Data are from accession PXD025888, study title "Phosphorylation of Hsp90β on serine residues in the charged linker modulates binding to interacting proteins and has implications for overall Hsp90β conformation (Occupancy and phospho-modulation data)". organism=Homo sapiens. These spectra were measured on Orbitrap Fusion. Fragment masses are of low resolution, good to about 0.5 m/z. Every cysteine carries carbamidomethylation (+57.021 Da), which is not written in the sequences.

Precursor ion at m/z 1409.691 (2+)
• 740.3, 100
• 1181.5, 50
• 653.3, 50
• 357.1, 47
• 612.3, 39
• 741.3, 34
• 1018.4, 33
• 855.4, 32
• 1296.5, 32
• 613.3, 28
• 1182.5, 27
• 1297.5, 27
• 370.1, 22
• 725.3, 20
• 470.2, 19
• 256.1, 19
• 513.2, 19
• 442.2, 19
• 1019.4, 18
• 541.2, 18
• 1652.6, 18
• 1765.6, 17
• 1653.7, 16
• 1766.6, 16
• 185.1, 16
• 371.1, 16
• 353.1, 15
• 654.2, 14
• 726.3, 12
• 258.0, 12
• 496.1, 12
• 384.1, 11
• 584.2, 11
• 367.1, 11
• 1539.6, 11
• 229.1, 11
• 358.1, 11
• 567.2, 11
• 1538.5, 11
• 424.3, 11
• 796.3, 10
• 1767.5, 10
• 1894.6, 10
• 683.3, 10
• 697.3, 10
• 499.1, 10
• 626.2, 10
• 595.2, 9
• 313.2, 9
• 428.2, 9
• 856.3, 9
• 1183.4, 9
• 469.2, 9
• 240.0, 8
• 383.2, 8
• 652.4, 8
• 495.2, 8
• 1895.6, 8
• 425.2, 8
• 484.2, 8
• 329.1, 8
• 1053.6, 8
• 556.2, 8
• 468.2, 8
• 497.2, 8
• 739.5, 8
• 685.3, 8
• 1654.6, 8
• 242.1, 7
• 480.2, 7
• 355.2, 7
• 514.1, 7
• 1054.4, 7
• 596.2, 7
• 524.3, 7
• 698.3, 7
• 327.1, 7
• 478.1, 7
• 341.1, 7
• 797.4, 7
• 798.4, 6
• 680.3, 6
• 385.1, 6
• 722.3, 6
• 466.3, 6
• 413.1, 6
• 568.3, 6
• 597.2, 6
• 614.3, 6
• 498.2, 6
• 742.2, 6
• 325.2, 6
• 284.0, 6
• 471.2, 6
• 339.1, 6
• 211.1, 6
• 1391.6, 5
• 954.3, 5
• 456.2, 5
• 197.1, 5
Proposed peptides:
1. VEQIAAIAQELNELDYYDSPSVNAR[Label:13C(6)15N(4)] - 0.99
Modifications: a heavy SILAC label on R25; Monoisotopic mass: 2817.3696 Da; Share of listed intensity explained: 67%; Bond coverage: 21 of 24; Source protein: Alpha-actinin-1 (ACTN1, P12814); Residues: 451-475; Organism: Homo sapiens; Precursor neutral mass: 2817.367 Da; Residues whose order the peaks leave open: V1-E2, Q9-E10, E13-L14
Peak annotations: y1 at 185.1 | y2 at 256.1 | y3 at 370.1 | y4 at 469.2 | y5 at 556.2 | y6 at 653.3 | y7 at 740.3 | y8 at 855.4 | y9 at 1018.4 | y10 at 1181.5 | y11 at 1296.5 | y13 at 1538.5 | y14 at 1652.6 | y15 at 1765.6 | b2 at 229.1 | b3 at 357.1 | b4 at 470.2 | b5 at 541.2 | b6 at 612.3 | b7 at 725.3 | b8 at 796.3 | b10 at 1053.6 | y3-NH3 at 353.1 | y7-H2O at 722.3 | b2-H2O at 211.1 | b3-H2O at 339.1 | b5-NH3 at 524.3 | b6-NH3 at 595.2 | a3 at 329.1 | a4 at 442.2 | a5 at 513.2 | a6 at 584.2 | a7 at 697.3 | b3 M+1 at 358.1 | b4 M+1 at 471.2 | y6 M+1 at 654.2 | b7 M+1 at 726.3 | y7 M+1 at 741.3 | b8 M+1 at 797.4 | y8 M+1 at 856.3 | y9 M+1 at 1019.4 | y10 M+1 at 1182.5 | y11 M+1 at 1297.5 | y13 M+1 at 1539.6 | y14 M+1 at 1653.7 | y15 M+1 at 1766.6